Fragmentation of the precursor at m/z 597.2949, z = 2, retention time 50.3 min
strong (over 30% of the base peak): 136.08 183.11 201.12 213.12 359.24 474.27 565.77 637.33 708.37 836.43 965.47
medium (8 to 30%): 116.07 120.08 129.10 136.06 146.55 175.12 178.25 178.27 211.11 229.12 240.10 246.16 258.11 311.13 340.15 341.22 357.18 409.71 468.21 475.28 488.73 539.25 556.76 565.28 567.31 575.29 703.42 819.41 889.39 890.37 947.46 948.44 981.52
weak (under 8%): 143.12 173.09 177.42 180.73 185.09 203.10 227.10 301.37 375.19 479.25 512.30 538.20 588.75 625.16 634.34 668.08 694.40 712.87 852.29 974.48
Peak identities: {"175.12": "y1 +R", "246.16": "y2 +A", "359.24": "y3 +L", "474.27": "y4 +D", "637.33": "y5 +Y", "708.37": "y6 +A", "836.43": "y7 +Q", "965.47": "y8 +E", "229.12": "b2 +EV", "948.44": "b8", "819.41": "y7-NH3", "409.71": "y7-H2O^2", "947.46": "y8-H2O", "211.11": "b2-H2O", "340.15": "b3-H2O", "468.21": "b4-H2O", "539.25": "b5-H2O", "201.12": "a2", "240.10": "EQ-H2O internal", "258.11": "EQ internal", "357.18": "VEQ internal", "136.08": "Y immonium"}
Call: EVEQAYDLAR, 0.99
PTMs: none; Monoisotopic mass: 1192.5724 Da; Intensity explained: 57%; Precursor neutral mass: 1192.575 Da; Order not shown by the fragments: E1-V2

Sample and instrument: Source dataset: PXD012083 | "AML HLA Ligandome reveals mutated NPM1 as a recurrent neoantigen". The analysed material came from Homo sapiens. Sample conditions: clinical group: acute myeloid leukemia; extract: HLA-bound peptides (immunoprecipitation). The workflow contained no protease digestion step. Fragmentation = HCD.